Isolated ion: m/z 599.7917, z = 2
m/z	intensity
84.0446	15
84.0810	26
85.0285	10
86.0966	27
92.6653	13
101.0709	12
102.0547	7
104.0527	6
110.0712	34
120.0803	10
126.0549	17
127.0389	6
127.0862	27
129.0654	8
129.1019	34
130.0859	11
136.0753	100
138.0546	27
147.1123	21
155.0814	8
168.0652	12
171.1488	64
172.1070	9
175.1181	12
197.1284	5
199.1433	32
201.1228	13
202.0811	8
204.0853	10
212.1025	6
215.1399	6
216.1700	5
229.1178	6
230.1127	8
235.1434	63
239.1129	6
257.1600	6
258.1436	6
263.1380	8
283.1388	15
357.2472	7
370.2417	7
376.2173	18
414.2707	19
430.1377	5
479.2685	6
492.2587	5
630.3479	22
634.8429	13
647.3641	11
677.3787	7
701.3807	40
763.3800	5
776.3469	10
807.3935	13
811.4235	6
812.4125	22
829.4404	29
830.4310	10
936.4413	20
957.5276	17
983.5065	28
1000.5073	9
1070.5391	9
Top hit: YVEC(+57.02)SALTQK (prob. 0.99)
Modified residues: carbamidomethylation on C4
Precursor mass error: -0.9 ppm
Intensity explained: 40%
Cleavages seen: 5 of 9
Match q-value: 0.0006
What each peak is:
- Imm-E-H2O, 84.0446
- Imm-K-NH3, 84.0810
- Imm-L/I, 86.0966
- Imm-Q, 101.0709
- Imm-E, 102.0547
- y1-H2O, 129.1019
- y1-NH3, 130.0859
- Imm-Y, 136.0753
- y1, 147.1123
- a2, 235.1434
- y2-H2O, 257.1600
- y2-NH3, 258.1436
- b2, 263.1380
- y3, 376.2173
- y6-NH3, 630.3479
- y6, 647.3641
- y7, 807.3935
- y8, 936.4413

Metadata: Species of origin: Homo sapiens. Sample conditions: material: saliva. The proteins had been digested by trypsin. Note that the data were acquired on Q Exactive with HCD fragmentation.